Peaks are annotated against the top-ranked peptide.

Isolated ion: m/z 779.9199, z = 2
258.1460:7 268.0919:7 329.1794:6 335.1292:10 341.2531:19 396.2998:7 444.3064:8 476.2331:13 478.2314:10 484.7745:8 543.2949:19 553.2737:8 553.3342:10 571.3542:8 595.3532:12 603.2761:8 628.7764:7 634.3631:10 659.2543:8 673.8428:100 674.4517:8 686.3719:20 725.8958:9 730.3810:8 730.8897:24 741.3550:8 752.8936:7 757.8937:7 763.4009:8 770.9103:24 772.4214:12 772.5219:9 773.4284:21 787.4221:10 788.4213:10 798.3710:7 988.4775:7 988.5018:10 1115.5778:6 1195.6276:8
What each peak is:
y8: 772.42
y10 +DT: 988.50
y13^2+ +KTE: 673.84
y14^2+ +I: 730.38
b3 +VIK: 341.25
b5 +TE: 571.35
b6 +D: 686.37
b7 +T: 787.42
y2-H2O: 258.15
y3-H2O: 329.18
b5-H2O: 553.33
b12-NH3: 1195.63
precursor-H2O^2+: 770.91
b7 M+1: 788.42
Putative IDs:
1) VIKTEDTPTGAVAEK - good
Monoisotopic mass: 1557.8250 Da
Error: +0.2 ppm
Explained intensity: 50%
Cleavages seen: 6 of 14
From protein: Late embryogenesis abundant protein At3g53040-like (LOC101494467, A0A1S2Y0W2)
Protein positions: 238-252
Cleavage: one end was not made by the enzyme

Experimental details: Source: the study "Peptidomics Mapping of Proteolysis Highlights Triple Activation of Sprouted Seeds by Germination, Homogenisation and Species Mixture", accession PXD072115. The study examines how germination, homogenisation of sprouts and co-incubation of homogenates from different species enhance proteolysis of seed proteins. Peptides released from chickpea, lentil, mung bean and broccoli were profiled in soaked seeds, sprouted seeds, and homogenised sprouts incubated alone or mixed with other species. Mass spectrometer: timsTOF Pro.